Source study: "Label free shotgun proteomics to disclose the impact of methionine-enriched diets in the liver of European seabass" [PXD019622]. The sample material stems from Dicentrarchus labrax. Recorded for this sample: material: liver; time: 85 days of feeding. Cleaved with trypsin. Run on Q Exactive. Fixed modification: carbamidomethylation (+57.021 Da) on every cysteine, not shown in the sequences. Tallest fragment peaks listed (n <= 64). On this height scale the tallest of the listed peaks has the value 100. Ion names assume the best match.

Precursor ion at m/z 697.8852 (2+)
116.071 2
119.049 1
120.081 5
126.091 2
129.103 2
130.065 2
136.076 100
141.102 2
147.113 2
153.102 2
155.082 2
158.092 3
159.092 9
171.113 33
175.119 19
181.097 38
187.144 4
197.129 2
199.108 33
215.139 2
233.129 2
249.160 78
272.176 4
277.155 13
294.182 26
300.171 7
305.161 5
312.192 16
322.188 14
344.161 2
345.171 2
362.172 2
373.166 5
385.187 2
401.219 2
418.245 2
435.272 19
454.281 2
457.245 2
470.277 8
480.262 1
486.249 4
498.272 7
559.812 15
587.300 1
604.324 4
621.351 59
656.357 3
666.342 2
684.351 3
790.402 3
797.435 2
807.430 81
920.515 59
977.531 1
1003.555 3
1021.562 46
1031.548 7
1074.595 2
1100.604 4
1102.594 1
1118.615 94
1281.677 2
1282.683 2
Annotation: 136.08: Imm-Y; 1118.62: y8; 807.43: y5; 249.16: a2; 920.52: y6; 621.35: y4; 1021.56: y7; 181.10: int(PT-H2O); 171.11: int(PT-CO); 199.11: int(PT); 294.18: int(PTL-H2O); 435.27: y3; 175.12: y1; 312.19: int(PTL); 559.81: y8++; 322.19: y2; 277.16: b2; 159.09: Imm-W; 300.17: int(LW); 498.27: int(PTLW); 120.08: Imm-F; 373.17: int(WW); 305.16: y2-NH3; 1100.60: y8-H2O; 272.18: int(LW-CO); 187.14: int(TL-CO); 486.25: int(LWW); 604.32: y4-NH3; 684.35: int(PTLWW); 158.09: y1-NH3; 790.40: y5-NH3; 1003.56: y7-H2O; 418.25: y3-NH3; 797.44: int(PTLWWL); 215.14: int(TL); 362.17: int(YPT); 344.16: int(YPT-H2O); 1282.68: y9 isotope; 197.13: int(TL-H2O); 401.22: int(TLW); 345.17: int(WW-CO); 1281.68: y9; 457.25: b4-H2O; 587.30: int(TLWW)
Leading candidate: IYPTLWWLFR
Probability correct: 99%
Mass error: +0.8 ppm
Matched intensity: 94%
Cleavages seen: 9 of 9
Order not shown by the fragments: none